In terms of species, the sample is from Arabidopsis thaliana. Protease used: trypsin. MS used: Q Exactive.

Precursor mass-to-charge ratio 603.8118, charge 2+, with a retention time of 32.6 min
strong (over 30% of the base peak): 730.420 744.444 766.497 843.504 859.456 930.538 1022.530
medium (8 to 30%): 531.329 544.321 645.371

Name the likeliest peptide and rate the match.
1) M[+15.9949]ESVVNLVGSR: very high, 99%

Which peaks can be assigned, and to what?
531.329 is y5 | 645.371 is y6 | 744.444 is y7 | 843.504 is y8 | 930.538 is y9